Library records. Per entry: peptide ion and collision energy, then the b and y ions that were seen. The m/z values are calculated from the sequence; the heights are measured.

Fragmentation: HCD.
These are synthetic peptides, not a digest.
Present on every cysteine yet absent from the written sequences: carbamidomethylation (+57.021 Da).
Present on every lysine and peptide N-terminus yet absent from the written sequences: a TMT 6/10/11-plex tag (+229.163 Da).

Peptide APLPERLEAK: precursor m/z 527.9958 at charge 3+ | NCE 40
301.207  100 [b1]
376.276  32 [y1]
398.260  18 [b2]
423.274  31 [y5^2]
447.313  53 [y2]
487.795  1 [y6^2]
503.816  2 [b7^2]
511.344  98 [b3]
536.322  22 [y7^2]
568.337  12 [b8^2]
576.355  44 [y3]
592.864  5 [y8^2]
603.856  3 [b9^2]
641.390  84 [y9^2]
689.440  38 [y4]
737.440  15 [b5]
845.541  1 [y5]
1071.636  9 [y7]
1184.720  1 [y8]
1281.773  2 [y9]

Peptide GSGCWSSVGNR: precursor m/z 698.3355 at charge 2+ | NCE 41
175.119  100 [y1]
287.192  17 [b1]
289.162  4 [y2]
346.183  19 [y3]
374.224  13 [b2]
431.245  18 [b3]
445.252  16 [y4]
532.284  20 [y5]
591.276  93 [b4]
619.316  17 [y6]
777.355  27 [b5]
805.395  15 [y7]
864.387  37 [b6]
951.419  42 [b7]
965.426  8 [y8]
1022.447  21 [y9]
1050.488  6 [b8]
1107.509  6 [b9]
1109.479  9 [y10]

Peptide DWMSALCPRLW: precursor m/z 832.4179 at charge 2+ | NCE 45
205.097  11 [y1]
318.181  7 [y2]
345.197  100 [b1]
458.247  2 [y7^2]
474.282  2 [y3]
531.276  30 [b2]
571.335  15 [y4]
660.323  1 [y10^2]
662.317  19 [b3]
673.831  3 [b9^2]
749.349  31 [b4]
820.386  33 [b5]
844.450  3 [y6]
915.487  3 [y7]
933.470  12 [b6]
1002.519  8 [y8]
1093.501  3 [b7]
1133.559  9 [y9]
1319.639  12 [y10]

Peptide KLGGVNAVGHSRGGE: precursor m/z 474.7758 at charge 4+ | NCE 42
148.060  3 [y1]
294.218  4 [b1^2]
321.651  7 [y6^2]
350.162  4 [y7^2]
350.760  3 [b2^2]
379.270  8 [b3^2]
407.781  46 [b4^2]
418.204  2 [y4]
457.315  42 [b5^2]
505.237  23 [y5]
514.337  100 [b6^2]
549.855  16 [b7^2]
570.281  5 [y12^2]
587.428  2 [b1]
599.390  1 [b8^2]
642.295  7 [y6]
699.317  34 [y7]
798.385  5 [y8]
814.555  2 [b4]
913.624  1 [b5]